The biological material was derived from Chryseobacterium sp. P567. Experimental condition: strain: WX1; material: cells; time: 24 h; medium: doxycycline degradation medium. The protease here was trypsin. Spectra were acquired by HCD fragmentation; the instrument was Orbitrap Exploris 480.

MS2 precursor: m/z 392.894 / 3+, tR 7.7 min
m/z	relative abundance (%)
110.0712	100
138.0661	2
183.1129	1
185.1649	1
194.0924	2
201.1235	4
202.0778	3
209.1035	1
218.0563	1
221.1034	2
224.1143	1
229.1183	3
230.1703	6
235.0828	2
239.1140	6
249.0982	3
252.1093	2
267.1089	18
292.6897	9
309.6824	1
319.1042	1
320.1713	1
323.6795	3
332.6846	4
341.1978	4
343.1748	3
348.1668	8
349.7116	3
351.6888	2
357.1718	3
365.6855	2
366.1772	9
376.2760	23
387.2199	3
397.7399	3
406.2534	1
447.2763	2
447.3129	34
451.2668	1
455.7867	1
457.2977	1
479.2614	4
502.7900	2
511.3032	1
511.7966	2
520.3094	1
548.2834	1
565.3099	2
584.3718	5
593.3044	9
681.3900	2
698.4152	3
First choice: HEVINHAK[TMT6plex] (very strong, 99%)
Formula: C49[13C]4H86N15[15N]O14
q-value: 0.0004
Measured neutral mass: 1175.660 Da
Fragment assignments:
- immonium H, 110.0712
- int EV-CO, 201.1235
- int HA, 209.1035
- int NH-CO, 224.1143
- int EV, 229.1183
- tag ion, 230.1703
- a2, 239.1140
- b2-H2O, 249.0982
- int NH, 252.1093
- b2, 267.1089
- y3²⁺, 292.6897
- y4-NH3²⁺, 341.1978
- b3-H2O, 348.1668
- y4²⁺, 349.7116
- b6-NH3²⁺, 357.1718
- b6²⁺, 365.6855
- b3, 366.1772
- y1, 376.2760
- precursor-NH3³⁺, 387.2199
- y5-NH3²⁺, 397.7399
- y5²⁺, 406.2534
- y6-NH3²⁺, 447.2763
- y2, 447.3129
- a4, 451.2668
- y6²⁺, 455.7867
- b4, 479.2614
- y7-H2O²⁺, 511.3032
- y7-NH3²⁺, 511.7966
- y7²⁺, 520.3094
- a5, 565.3099
- y3, 584.3718
- b5, 593.3044
- y4-NH3, 681.3900
- y4, 698.4152